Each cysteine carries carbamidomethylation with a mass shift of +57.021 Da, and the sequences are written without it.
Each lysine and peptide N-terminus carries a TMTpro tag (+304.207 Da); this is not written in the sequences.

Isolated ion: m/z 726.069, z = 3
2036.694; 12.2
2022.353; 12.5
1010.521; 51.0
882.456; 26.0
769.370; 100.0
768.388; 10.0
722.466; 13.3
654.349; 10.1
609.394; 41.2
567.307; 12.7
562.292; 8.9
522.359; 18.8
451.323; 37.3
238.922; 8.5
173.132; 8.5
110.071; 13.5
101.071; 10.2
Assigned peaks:
451.323: y1
522.359: y2
609.394: y3
722.466: y4
567.307: b2
654.349: b3
769.370: b4
882.456: b5
1010.521: b6
101.071: Q immonium
Rank 1: FDSDLQLAMELSAK (0.99)
Formula: C84[13C]14H160N18[15N]4O30S
Explained intensity: 81%
Bonds covered: 9 of 13
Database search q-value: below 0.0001
Protein match: Ankyrin repeat domain-containing protein 13A (Ankrd13a, Q80UP5)
Residues: 548-561
Order not shown by the fragments: F1-D2, L7-E10

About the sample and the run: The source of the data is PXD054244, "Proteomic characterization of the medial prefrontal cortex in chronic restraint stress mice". Sample source (organism): Mus musculus. The sample: material: medial prefrontal cortex. The protease used was trypsin. Instrument of acquisition: Orbitrap Fusion Lumos.